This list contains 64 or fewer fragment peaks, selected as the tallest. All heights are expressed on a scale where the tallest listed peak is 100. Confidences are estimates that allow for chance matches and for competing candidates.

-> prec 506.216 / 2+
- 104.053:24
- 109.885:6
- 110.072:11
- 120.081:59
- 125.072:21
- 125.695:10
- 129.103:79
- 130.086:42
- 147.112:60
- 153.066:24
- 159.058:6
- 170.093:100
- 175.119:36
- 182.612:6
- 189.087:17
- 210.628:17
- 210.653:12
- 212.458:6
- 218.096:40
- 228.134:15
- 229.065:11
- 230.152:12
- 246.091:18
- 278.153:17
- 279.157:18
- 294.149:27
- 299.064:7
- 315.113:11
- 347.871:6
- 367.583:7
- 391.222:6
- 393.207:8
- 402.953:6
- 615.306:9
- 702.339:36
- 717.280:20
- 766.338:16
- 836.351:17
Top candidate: NMSNGDVM(+15.99)K
Reliability: 0.90
PTMs: oxidation on M8; Chemical formula: C38H66N12O16S2; Share of listed intensity explained: 46%; Bond coverage: 3 of 8; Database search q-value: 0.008; Protein match: Peptidyl-prolyl cis-trans isomerase B (ppiB, P35137); Position in protein: 129-137; Order taken from the database: N1-M2, S3-V7
What each peak is: imm M = 104.053, y1-18 = 129.103, y1-17 = 130.086, y1 = 147.112, a2 = 218.096, b2-17 = 229.065, y2-64 = 230.152, b2 = 246.091, y2 = 294.149, b3-18 = 315.113, y6-64 = 615.306, y7-64 = 702.339, y7 = 766.338

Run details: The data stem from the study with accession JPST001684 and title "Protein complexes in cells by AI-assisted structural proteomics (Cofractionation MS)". Source species: Bacillus subtilis subsp. subtilis str. 168. The sample: strain: 168. Proteolytic enzyme: trypsin. MS used: Q Exactive.